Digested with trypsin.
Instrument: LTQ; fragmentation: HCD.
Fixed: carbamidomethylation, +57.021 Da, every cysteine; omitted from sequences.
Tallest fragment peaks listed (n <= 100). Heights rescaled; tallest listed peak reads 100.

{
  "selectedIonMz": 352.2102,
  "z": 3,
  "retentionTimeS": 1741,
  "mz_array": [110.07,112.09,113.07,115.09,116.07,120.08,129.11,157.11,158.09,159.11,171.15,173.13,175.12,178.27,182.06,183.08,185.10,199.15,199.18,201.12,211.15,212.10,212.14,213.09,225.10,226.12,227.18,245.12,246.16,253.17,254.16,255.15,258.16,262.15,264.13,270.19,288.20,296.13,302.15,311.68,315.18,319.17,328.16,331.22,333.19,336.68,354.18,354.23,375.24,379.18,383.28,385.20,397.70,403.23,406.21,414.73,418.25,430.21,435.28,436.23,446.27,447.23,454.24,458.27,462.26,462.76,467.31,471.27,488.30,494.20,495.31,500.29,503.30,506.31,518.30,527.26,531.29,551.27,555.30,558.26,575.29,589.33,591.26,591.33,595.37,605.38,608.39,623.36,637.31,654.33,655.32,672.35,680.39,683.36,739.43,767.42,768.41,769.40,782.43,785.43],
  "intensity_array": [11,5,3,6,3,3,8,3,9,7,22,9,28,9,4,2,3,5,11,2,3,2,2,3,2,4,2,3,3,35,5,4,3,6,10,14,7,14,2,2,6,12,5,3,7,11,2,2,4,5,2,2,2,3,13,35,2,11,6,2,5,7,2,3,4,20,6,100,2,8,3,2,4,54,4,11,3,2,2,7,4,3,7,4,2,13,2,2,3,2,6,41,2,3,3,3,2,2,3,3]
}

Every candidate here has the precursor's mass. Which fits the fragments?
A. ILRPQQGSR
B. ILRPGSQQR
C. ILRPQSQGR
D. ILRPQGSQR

The answer is A.

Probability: 0.99
Labelled peaks: y1 (175.12); y2 (262.15); y3 (319.17); y4 (447.23); y5 (575.29); y6 (672.35); y6²⁺ (336.68); y7²⁺ (414.73); y8²⁺ (471.27); b2 (227.18); b3 (383.28); b5 (608.39); y1-H2O (157.11); y1-NH3 (158.09); y2-NH3 (245.12); y3-NH3 (302.15); y4-NH3 (430.21); y5-NH3 (558.26); y6-H2O (654.33); y6-NH3 (655.32); y6-NH3²⁺ (328.16); y7-NH3²⁺ (406.21); y8-H2O²⁺ (462.26); y8-NH3²⁺ (462.76); a2 (199.18); PQ internal (226.12); RP internal (254.16); LR internal (270.19); PQQ internal (354.18); LRPQ internal (495.31); imm R-NH3 (112.09)